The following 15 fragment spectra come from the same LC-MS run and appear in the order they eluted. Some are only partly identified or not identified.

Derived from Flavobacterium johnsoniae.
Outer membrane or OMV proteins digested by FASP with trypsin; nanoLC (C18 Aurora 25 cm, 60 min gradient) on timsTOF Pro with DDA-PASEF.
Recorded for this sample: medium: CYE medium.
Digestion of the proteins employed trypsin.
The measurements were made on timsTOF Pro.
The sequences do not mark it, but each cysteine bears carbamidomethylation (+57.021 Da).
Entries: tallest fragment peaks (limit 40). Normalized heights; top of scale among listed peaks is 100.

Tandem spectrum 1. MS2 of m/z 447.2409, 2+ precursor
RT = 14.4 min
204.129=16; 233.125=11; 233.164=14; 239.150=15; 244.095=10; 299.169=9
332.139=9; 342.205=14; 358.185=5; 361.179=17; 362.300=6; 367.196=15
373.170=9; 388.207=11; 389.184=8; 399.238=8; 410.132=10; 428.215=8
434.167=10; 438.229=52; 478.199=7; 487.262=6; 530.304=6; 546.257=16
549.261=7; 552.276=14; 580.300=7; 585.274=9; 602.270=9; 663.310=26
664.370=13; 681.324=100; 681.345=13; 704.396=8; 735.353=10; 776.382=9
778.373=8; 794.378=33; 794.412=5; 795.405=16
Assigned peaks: y6 at 681.324 | y4 at 438.229 | y6-H2O at 663.310 | y3 at 367.196 | y5 at 552.276 | b3 at 342.205 | int EN at 244.095 | y7-H2O at 776.382 | int LENA at 428.215 | y7 at 794.412
Candidate: VLENAYGK
P(correct): 99%

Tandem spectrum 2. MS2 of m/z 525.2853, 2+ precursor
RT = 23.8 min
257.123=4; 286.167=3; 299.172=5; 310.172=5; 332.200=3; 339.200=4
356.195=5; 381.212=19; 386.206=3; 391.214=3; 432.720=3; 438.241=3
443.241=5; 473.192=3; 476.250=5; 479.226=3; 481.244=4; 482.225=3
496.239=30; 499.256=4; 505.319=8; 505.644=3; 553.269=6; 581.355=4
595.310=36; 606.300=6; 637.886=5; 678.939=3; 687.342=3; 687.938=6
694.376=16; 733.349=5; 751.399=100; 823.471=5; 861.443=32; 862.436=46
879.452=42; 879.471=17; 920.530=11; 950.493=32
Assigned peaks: y7 at 751.399 | y8-NH3 at 862.436 | y8 at 879.452 | y5 at 595.310 | y9 at 950.493 | y8-H2O at 861.443 | y4 at 496.239 | y3 at 381.212 | y6 at 694.376 | b4 at 356.195 | b3 at 299.172 | y2 at 310.172 | int AQG at 257.123 | b5-NH3 at 438.241
Candidate: VAQGVVDAYK
P(correct): 99%

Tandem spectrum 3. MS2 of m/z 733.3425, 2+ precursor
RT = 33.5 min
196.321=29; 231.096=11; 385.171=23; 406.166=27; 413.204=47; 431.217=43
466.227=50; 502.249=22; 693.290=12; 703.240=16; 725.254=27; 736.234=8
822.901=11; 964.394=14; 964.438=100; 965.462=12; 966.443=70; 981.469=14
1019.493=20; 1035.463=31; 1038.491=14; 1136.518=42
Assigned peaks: y9 at 964.438 | b4-H2O at 413.204 | b4 at 431.217 | y11 at 1136.518 | y10 at 1035.463 | b5 at 502.249 | b2 at 231.096
Candidate: ETVTAPQDFAGSDK
P(correct): 90%

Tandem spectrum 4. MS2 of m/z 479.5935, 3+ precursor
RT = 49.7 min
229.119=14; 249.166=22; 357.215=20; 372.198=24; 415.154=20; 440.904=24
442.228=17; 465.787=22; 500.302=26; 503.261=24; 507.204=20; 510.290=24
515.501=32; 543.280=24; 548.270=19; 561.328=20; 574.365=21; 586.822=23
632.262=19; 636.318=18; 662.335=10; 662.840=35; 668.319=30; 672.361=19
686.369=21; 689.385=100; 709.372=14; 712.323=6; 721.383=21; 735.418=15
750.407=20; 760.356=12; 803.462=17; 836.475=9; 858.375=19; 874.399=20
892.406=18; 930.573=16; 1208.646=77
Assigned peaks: y6 at 689.385 | y10 at 1208.646 | y8(2+) at 465.787 | y5 at 561.328 | b4 at 507.204 | int DKI at 357.215 | y6-NH3 at 672.361 | int QEIA at 442.228 | y8 at 930.573 | b2 at 229.119 | y11(2+) at 662.335
Candidate: LDYDKIQEIATK
P(correct): 90%

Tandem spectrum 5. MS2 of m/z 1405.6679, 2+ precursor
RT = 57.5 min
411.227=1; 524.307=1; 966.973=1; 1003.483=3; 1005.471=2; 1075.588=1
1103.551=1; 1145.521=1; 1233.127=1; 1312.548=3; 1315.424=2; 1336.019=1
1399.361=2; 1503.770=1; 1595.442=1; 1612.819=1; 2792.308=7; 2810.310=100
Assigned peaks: precursor at 2810.310 | y8 at 1003.483 | y3 at 411.227 | y4 at 524.307
Candidate: QAFSTTNETNSQGQTIVYDNSLTYK
P(correct): 60%
Also possible: another sequence or form (prob. 40%)

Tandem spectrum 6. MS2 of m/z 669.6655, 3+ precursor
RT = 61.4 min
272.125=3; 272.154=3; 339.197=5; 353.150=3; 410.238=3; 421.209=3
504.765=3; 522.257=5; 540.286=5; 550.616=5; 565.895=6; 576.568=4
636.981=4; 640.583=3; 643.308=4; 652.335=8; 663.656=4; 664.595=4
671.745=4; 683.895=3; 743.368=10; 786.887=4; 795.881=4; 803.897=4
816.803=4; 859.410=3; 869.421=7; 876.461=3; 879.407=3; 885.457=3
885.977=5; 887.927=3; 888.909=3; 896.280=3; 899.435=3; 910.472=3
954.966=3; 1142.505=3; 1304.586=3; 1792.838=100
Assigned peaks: y15 at 1792.838 | y12(2+) at 743.368 | y5 at 652.335 | b5 at 522.257 | y13(2+) at 786.887 | precursor-H2O(3+) at 663.656 | y14-H2O(2+) at 859.410 | int EKY at 421.209 | y15-H2O(2+) at 887.927
Candidate: TIGYSFLDSNEKYDLNK
P(correct): 90%

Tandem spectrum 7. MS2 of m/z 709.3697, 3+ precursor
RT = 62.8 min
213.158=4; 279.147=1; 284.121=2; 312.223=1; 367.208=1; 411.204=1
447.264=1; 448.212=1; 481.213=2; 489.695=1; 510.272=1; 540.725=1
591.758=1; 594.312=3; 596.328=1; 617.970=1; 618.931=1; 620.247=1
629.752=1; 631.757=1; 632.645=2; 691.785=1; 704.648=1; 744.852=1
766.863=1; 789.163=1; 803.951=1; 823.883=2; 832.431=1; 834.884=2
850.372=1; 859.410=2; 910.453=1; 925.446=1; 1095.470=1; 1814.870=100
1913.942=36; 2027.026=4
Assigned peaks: y15 at 1814.870 | y16 at 1913.942 | y17 at 2027.026 | b2 at 213.158 | y14(2+) at 859.410 | y13(2+) at 823.883 | y4 at 447.264 | b3 at 312.223 | y12(2+) at 766.863
Candidate: VLVPANYDREDFIFGKDK
P(correct): 90%

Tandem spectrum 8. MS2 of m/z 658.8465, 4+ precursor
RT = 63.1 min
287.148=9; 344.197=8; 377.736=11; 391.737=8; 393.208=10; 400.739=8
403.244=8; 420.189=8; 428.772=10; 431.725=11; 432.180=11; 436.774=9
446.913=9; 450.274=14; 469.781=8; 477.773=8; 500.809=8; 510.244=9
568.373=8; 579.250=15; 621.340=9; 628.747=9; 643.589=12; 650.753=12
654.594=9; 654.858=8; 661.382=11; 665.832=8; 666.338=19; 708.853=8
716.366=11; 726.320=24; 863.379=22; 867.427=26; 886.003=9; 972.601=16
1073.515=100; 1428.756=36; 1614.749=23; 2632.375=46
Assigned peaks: y9 at 1073.515 | b14-H2O at 1428.756 | y16(2+) at 867.427 | y6 at 726.320 | y15-H2O at 1614.749 | y7 at 863.379 | y5 at 579.250 | b8(2+) at 450.274 | y13(2+) at 716.366 | b2-NH3 at 287.148 | precursor-NH3(4+) at 654.594 | y12(2+) at 665.832 | b7-H2O(2+) at 391.737 | b7(2+) at 400.739 | b9(2+) at 500.809 | b6(2+) at 344.197
Candidate: FRKPGTLVTSNTSGIPIHFMSEGR
P(correct): 90%

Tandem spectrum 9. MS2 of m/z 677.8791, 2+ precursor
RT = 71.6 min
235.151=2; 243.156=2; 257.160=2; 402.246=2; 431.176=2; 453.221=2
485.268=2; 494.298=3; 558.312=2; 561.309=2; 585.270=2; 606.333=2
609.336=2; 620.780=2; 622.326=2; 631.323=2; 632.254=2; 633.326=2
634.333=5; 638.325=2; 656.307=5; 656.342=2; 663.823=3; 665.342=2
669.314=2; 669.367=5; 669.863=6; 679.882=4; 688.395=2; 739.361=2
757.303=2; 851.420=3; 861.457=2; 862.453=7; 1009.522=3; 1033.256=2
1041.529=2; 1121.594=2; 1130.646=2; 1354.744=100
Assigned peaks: precursor at 1354.744 | precursor-NH3(2+)+i at 669.863 | precursor-NH3(2+) at 669.367 | b5 at 634.333 | y4 at 494.298 | a5 at 606.333 | b9(2+) at 561.309 | b7 at 861.457 | a2 at 243.156
Candidate: RNYSLLNFLSK
P(correct): 90%

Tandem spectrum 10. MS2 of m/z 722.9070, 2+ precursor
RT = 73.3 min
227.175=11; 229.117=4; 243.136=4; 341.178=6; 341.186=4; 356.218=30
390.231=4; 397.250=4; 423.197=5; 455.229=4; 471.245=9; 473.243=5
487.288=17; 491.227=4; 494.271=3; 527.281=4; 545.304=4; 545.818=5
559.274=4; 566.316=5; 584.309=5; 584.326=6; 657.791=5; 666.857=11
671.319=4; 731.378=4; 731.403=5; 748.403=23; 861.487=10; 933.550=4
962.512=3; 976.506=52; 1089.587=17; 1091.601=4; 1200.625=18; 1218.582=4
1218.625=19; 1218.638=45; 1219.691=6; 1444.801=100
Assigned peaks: precursor at 1444.801 | y8 at 976.506 | y10 at 1218.638 | b3 at 356.218 | y6 at 748.403 | y10-H2O at 1200.625 | y9 at 1089.587 | y4 at 487.288 | b2 at 227.175 | y7 at 861.487 | int LELD at 471.245 | b5 at 584.326 | y5-NH3 at 584.309 | b5-H2O at 566.316 | y6-NH3 at 731.378 | y9(2+) at 545.304 | int LD at 229.117 | int LE at 243.136 | y3 at 390.231
Candidate: LLELDLFNPDKK
P(correct): 99%

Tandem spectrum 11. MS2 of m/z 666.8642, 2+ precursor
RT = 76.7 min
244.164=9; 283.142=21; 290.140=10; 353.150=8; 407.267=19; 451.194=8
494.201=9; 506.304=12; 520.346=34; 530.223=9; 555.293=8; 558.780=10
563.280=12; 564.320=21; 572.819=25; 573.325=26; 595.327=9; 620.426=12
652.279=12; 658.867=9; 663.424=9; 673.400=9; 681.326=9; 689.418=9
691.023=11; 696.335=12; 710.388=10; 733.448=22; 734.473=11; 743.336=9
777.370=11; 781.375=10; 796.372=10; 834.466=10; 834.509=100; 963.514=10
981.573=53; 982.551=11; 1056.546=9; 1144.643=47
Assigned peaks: y7 at 834.509 | y8 at 981.573 | y9 at 1144.643 | y4 at 520.346 | y9(2+)+i at 573.325 | y9(2+) at 572.819 | y6 at 733.448 | y9-NH3(2+) at 564.320 | y3 at 407.267
Candidate: TSYFTNVLFLK
P(correct): 99%

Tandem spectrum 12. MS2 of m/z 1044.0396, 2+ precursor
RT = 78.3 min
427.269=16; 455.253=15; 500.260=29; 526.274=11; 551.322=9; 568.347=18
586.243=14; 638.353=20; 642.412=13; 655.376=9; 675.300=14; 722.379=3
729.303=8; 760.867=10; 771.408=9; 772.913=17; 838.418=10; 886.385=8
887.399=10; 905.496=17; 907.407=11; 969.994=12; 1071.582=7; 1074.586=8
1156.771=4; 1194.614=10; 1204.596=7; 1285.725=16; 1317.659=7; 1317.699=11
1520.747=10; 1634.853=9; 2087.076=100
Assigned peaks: precursor at 2087.076 | y4 at 500.260 | b7-NH3 at 638.353 | b6 at 568.347 | a5 at 427.269 | b5 at 455.253 | y11 at 1317.699 | b7 at 655.376 | b6-NH3 at 551.322 | y10 at 1204.596
Candidate: GNLGIISDIDDTFLISHTR
P(correct): 90%

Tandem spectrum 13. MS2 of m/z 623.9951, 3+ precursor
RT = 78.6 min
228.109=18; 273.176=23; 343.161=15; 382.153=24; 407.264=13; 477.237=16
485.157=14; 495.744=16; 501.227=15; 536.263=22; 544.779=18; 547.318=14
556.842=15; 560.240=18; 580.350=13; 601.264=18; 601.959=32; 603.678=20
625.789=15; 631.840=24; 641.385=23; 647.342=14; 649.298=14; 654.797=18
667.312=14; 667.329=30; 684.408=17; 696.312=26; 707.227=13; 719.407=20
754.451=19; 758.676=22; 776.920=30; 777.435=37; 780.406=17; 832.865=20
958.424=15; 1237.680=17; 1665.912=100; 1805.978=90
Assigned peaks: y14 at 1665.912 | y13(2+) at 776.920 | y12(2+) at 719.407 | y6 at 754.451 | int LDN at 343.161 | y9-NH3(2+) at 547.318 | y3 at 407.264
Candidate: GM(ox)LDNVNKEVISFLFK
P(correct): 90%

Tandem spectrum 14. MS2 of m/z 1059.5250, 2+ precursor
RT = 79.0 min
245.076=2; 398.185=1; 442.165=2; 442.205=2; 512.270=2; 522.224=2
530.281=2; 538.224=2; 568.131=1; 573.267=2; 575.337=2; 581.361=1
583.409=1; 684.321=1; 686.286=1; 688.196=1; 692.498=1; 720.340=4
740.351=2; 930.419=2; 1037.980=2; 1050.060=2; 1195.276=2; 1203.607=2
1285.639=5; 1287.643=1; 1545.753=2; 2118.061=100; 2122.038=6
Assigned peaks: precursor at 2118.061 | y11 at 1285.639 | b6 at 720.340 | b5 at 573.267 | y5 at 575.337
Candidate: (pyro)-QFINSFLPYHPTDSVEIK
P(correct): 60%
Also possible: another sequence or form (prob. 40%)

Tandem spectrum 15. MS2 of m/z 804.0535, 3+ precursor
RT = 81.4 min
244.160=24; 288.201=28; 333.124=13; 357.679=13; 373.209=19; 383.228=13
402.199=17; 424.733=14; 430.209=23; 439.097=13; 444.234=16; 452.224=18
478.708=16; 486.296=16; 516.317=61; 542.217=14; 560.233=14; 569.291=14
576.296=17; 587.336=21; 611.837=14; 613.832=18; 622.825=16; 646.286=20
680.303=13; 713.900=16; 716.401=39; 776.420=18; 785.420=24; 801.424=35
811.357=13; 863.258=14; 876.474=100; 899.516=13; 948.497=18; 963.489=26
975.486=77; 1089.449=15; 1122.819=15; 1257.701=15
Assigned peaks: y8 at 876.474 | b4-H2O at 430.209 | y5 at 587.336 | y3 at 373.209 | y4 at 486.296 | b9 at 1089.449 | y10(2+) at 569.291 | b5-NH3 at 560.233 | b7 at 811.357
Candidate: NFSVEFSYDLANFTSTTLEPK
P(correct): 75%
Also possible: NFSVEFSYDLANFTSTTIEPK (prob. 15%)
The I/L forms fit the peaks equally well.